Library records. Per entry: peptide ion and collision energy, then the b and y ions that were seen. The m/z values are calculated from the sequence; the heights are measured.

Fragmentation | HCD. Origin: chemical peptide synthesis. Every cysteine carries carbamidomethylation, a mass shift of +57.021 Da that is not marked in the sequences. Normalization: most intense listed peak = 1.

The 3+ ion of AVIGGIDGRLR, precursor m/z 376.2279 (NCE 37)
171.113 | 0.44 b2
175.119 | 0.36 y1
251.166 | 1.00 y4(2+)
288.203 | 0.12 y2
308.680 | 0.05 y5(2+)
365.222 | 0.04 y6(2+)
393.733 | 0.16 y7(2+)
422.243 | 0.97 y8(2+)
444.304 | 0.01 y3
478.785 | 0.39 y9(2+)
501.326 | 0.13 y4
616.353 | 0.07 y5
786.458 | 0.01 y7
843.480 | 0.06 y8

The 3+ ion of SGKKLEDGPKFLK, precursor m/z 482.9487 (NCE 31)
145.061 | 0.05 b2
147.113 | 0.55 y1
260.197 | 0.08 y2
273.156 | 0.07 b3
316.710 | 0.09 y5(2+)
322.192 | 0.02 b6(2+)
345.221 | 1.00 y6(2+)
379.706 | 0.09 b7(2+)
401.251 | 0.07 b4
402.734 | 0.21 y7(2+)
407.265 | 0.06 y3
408.217 | 0.03 b8(2+)
456.743 | 0.02 b9(2+)
467.256 | 0.04 y8(2+)
514.335 | 0.07 b5
520.790 | 0.20 b10(2+)
523.798 | 0.16 y9(2+)
535.360 | 0.04 y4
587.845 | 0.31 y10(2+)
594.325 | 0.26 b11(2+)
632.413 | 0.05 y5
643.377 | 0.13 b6
650.867 | 0.35 b12(2+)
651.893 | 0.12 y11(2+)
680.403 | 0.05 y12(2+)
689.434 | 0.09 y6
758.404 | 0.23 b7
804.461 | 0.06 y7
815.426 | 0.04 b8
933.504 | 0.03 y8
1040.573 | 0.02 b10
1046.588 | 0.03 y9

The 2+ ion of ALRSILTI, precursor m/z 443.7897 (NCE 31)
132.102 | 0.57 y1
185.128 | 0.04 b2
233.150 | 0.53 y2
341.230 | 0.08 b3
378.242 | 0.08 b7(2+)
428.262 | 0.11 b4
541.346 | 0.56 b5
654.430 | 1.00 b6
702.451 | 0.04 y6
755.477 | 0.44 b7

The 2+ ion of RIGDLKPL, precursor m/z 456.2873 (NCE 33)
229.155 | 1.00 y2
327.214 | 0.01 b3
357.250 | 0.01 y3
390.740 | 0.11 b7(2+)
442.241 | 0.50 b4
555.325 | 0.14 b5
683.420 | 0.70 b6

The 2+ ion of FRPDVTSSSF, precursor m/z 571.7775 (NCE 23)
166.086 | 0.86 y1
253.118 | 0.90 y2
304.177 | 0.27 b2
340.150 | 0.22 y3
358.690 | 0.08 b6(2+)
402.206 | 0.06 b7(2+)
427.182 | 0.12 y4
445.722 | 0.08 b8(2+)
489.238 | 0.22 b9(2+)
516.257 | 0.06 b4
528.230 | 0.15 y5
615.325 | 0.35 b5
627.298 | 0.02 y6
716.373 | 0.43 b6
803.405 | 0.52 b7
839.378 | 0.27 y8
890.437 | 1.00 b8
977.469 | 0.98 b9
995.479 | 0.02 y9

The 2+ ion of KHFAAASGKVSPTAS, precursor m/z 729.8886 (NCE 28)
266.161 | 0.28 b2
375.187 | 0.26 y4
413.230 | 0.15 b3
462.219 | 0.11 y5
484.267 | 0.10 b4
542.799 | 0.02 b11(2+)
555.304 | 0.13 b5
561.288 | 0.01 y6
591.325 | 0.03 b12(2+)
626.341 | 0.10 b6
641.849 | 0.12 b13(2+)
665.841 | 1.00 y14(2+)
677.367 | 0.39 b14(2+)
689.383 | 0.02 y7
713.373 | 0.05 b7
746.404 | 0.06 y8
770.394 | 0.02 b8
833.436 | 0.11 y9
898.489 | 0.05 b9
904.473 | 0.13 y10
975.511 | 0.15 y11
997.558 | 0.07 b10
1046.548 | 0.19 y12
1084.590 | 0.15 b11
1193.616 | 0.30 y13
1330.675 | 0.01 y14

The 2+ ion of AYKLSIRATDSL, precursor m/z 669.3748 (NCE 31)
132.102 | 0.06 y1
219.134 | 0.08 y2
235.108 | 0.14 b2
363.203 | 0.12 b3
476.287 | 0.38 b4
552.325 | 0.76 y10(2+)
560.311 | 0.20 b10(2+)
563.319 | 0.06 b5
603.828 | 0.10 b11(2+)
633.856 | 0.15 y11(2+)
662.347 | 0.15 y6
676.403 | 0.03 b6
775.431 | 0.16 y7
832.504 | 0.03 b7
862.463 | 0.95 y8
903.541 | 0.03 b8
975.547 | 1.00 y9
1004.589 | 0.04 b9
1103.642 | 0.27 y10
1119.616 | 0.06 b10

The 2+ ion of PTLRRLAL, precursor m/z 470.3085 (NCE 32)
132.102 | 0.37 y1
199.108 | 0.29 b2
203.139 | 0.26 y2
312.701 | 0.60 b5(2+)
314.716 | 0.08 y5(2+)
369.243 | 0.21 b6(2+)
371.258 | 0.19 y6(2+)
404.761 | 1.00 b7(2+)
421.782 | 0.21 y7(2+)
468.293 | 0.08 b4
472.324 | 0.23 y4
624.394 | 0.03 b5
741.509 | 0.05 y6
808.515 | 0.10 b7
842.557 | 0.06 y7

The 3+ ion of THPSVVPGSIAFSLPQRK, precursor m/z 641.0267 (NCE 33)
239.114 | 1.00 b2
264.666 | 0.05 y4(2+)
303.214 | 0.01 y2
321.208 | 0.02 y5(2+)
336.167 | 0.02 b3
364.724 | 0.02 y6(2+)
431.725 | 0.05 b9(2+)
438.259 | 0.07 y7(2+)
473.777 | 0.05 y8(2+)
488.267 | 0.02 b10(2+)
522.267 | 0.05 b5
523.785 | 0.04 b11(2+)
528.325 | 0.52 y4
530.319 | 0.02 y9(2+)
621.336 | 0.32 b6
640.835 | 0.02 b13(2+)
641.409 | 0.11 y5
650.872 | 0.36 y12(2+)
700.406 | 0.09 y13(2+)
728.441 | 0.31 y6
775.410 | 0.05 b8
793.457 | 0.02 y15(2+)
841.983 | 0.25 y16(2+)
862.442 | 0.18 b9
875.510 | 0.33 y7
946.547 | 0.32 y8
975.526 | 0.04 b10
1046.563 | 0.07 b11
1059.631 | 0.04 y9
1146.663 | 0.02 y10
1203.684 | 0.04 y11
1300.737 | 0.76 y12
1399.806 | 0.04 y13

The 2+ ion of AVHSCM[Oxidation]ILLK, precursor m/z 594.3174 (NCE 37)
147.113 | 1.00 y1
171.113 | 0.05 b2
260.197 | 0.58 y2
308.172 | 0.47 b3
351.639 | 0.22 b6(2+)
373.281 | 0.22 y3
395.204 | 0.06 b4
509.265 | 0.20 y8(2+)
555.234 | 0.16 b5
702.270 | 0.40 b6
793.431 | 0.05 y6
815.354 | 0.38 b7
880.463 | 0.24 y7
928.438 | 0.05 b8

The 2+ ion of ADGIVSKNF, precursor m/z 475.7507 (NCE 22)
166.086 | 0.08 y1
187.071 | 0.15 b2
244.093 | 0.17 b3
280.129 | 0.04 y2
354.208 | 0.01 y6(2+)
357.177 | 0.23 b4
382.719 | 0.02 y7(2+)
393.211 | 0.01 b8(2+)
408.224 | 0.06 y3
456.245 | 0.08 b5
495.256 | 0.35 y4
543.277 | 0.01 b6
594.325 | 1.00 y5
671.372 | 0.02 b7
707.409 | 0.04 y6
764.430 | 0.22 y7
785.415 | 0.08 b8
879.457 | 0.03 y8